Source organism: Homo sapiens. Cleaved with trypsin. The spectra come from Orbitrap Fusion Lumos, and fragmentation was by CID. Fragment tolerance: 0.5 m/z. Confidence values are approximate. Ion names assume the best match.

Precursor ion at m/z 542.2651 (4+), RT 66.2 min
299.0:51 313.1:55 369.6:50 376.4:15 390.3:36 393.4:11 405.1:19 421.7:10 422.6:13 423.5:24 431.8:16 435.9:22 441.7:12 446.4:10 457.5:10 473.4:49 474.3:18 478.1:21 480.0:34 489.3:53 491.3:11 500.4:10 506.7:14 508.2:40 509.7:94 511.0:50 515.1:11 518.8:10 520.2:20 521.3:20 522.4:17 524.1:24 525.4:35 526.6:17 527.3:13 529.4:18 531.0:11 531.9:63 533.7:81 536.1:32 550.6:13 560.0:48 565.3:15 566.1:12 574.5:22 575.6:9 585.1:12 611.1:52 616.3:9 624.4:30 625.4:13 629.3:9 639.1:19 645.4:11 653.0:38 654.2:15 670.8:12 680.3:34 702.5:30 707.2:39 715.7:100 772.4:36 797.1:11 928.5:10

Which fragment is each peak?
376.4 [y3]; 473.4 [y4]; 574.5 [y5]; 645.4 [y6]; 702.5 [y7]; 431.8 [y8^2]; 500.4 [y9^2]; 680.3 [y12^2]; 715.7 [y13^2]; 624.4 [b3]; 313.1 [b3^2]; 369.6 [b4^2]; 653.0 [b9^2]; 489.3 [b10^3]; 508.2 [b11^3]; 797.1 [b12^2]; 531.9 [b12^3]; 474.3 [y4 M+1]; 575.6 [y5 M+1]; 625.4 [b3 M+1]

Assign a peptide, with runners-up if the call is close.
(tmt)-AWHLAETEHC(cam)GATPSNR
ID confidence: very high, 99%
Other contenders: none close